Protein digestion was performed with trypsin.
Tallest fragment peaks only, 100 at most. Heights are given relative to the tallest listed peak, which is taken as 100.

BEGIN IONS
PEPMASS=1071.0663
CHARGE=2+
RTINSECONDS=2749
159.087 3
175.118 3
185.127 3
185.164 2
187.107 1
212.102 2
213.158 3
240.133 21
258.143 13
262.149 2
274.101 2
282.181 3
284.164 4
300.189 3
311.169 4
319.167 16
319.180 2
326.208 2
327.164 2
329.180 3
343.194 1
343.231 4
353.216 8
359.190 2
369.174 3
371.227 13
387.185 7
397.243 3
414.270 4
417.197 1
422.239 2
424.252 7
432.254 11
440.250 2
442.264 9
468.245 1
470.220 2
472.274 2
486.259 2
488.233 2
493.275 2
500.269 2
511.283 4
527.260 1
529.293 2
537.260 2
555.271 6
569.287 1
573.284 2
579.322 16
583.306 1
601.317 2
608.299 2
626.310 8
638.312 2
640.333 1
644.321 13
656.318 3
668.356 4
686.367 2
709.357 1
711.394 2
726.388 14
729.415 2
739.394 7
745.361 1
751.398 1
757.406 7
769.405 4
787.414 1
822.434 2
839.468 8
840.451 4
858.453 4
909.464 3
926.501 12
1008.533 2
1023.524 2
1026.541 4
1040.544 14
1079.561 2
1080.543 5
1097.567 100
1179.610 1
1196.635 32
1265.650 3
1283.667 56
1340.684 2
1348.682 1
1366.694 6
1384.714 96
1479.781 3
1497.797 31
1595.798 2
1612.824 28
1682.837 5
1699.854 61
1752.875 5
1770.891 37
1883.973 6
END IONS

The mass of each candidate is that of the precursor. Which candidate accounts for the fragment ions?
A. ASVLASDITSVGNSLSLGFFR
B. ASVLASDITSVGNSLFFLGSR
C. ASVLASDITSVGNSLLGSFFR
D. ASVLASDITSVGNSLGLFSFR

B - ASVLASDITSVGNSLFFLGSR. A count of matched b and y ions gives 21 for A, 25 for B, 21 for C and 21 for D.

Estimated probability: 99%
Annotation:
y1 175.118
y2 262.149
y3 319.167
y4 432.254
y5 579.322
y6 726.388
y7 839.468
y8 926.501
y9 1040.544
y10 1097.567
y11 1196.635
y12 1283.667
y13 1384.714
y14 1497.797
y15 1612.824
y16 1699.854
y17 1770.891
y18 1883.973
b3 258.143
b4 371.227
b5 442.264
b6 529.293
b7 644.321
b8 757.406
b9 858.453
y6-NH3 709.357
y9-NH3 1023.524
y10-H2O 1079.561
y10-NH3 1080.543
y11-NH3 1179.610
y12-H2O 1265.650
y13-H2O 1366.694
y14-H2O 1479.781
y15-NH3 1595.798
y16-NH3 1682.837
y17-H2O 1752.875
b3-H2O 240.133
b4-H2O 353.216
b5-H2O 424.252
b6-H2O 511.283
b7-H2O 626.310
b8-H2O 739.394
b11-H2O 1026.541
a4 343.231
a5 414.270
LA internal 185.127
VL-CO internal 185.164
SV internal 187.107
VL internal 213.158
ASD internal 274.101
SVL-H2O internal 282.181
SVL internal 300.189
LASD internal 387.185
SDIT internal 417.197